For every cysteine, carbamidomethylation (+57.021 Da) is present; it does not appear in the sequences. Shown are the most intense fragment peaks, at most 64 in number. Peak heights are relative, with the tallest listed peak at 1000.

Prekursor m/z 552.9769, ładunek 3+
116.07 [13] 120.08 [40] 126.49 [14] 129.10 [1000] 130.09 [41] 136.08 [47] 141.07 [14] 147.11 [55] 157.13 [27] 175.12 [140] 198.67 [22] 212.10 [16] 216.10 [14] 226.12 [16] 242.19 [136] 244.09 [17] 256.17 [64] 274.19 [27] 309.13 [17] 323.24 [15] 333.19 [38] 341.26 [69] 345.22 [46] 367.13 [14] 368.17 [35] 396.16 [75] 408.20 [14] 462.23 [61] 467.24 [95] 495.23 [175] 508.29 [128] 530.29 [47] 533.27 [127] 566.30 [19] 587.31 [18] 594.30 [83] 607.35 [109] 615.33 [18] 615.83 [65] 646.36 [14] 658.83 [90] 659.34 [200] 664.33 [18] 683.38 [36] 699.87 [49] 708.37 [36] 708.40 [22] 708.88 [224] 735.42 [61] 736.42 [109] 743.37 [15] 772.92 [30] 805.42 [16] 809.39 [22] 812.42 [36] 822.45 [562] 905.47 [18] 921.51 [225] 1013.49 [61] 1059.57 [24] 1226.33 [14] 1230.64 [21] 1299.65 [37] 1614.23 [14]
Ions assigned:
  136.08 imm Y
  175.12 y1
  216.10 int SQ
  242.19 b2
  274.19 y2
  309.13 int GGGH
  323.24 b3-H2O
  341.26 b3
  345.22 y3
  508.29 y4
  607.35 y5
  615.33 y12(2+)
  658.83 y13(2+)
  683.38 b14-H2O(2+)
  699.87 y14-NH3(2+)
  708.37 y14(2+)
  735.42 y6
  736.42 b8
  805.42 y7-NH3
  822.45 y7
  905.47 b10-NH3
  921.51 y8
  1299.65 y13-NH3
Best hit: LKVSGGGHVSQVYAVR
Assignment confidence: very strong
Other possibilities: n/a
PTMs: none; Formula: C73H121N23O21; Precursor error: -1.1 ppm; Backbone bonds with an ion: 11 of 15; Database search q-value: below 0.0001; Species: Sordaria macrospora; Residues whose order the peaks leave open: L1-K2, G5-H8
Looks chimeric with: IRGVQEESNLAETGR/3 at m/z 553.62, with y3 333.19, y4 462.23, y5 533.27, y6 646.36

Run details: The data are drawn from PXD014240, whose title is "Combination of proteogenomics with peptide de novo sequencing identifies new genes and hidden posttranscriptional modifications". Species sampled: Sordaria macrospora. Sample conditions: strain: R19027 (wild type); genotype: wild type; genome: PRJNA391581; material: mycelium; time: 7 days; medium: BMM liquid medium; method: trypsin digestion, pH 8. Proteolysis: trypsin.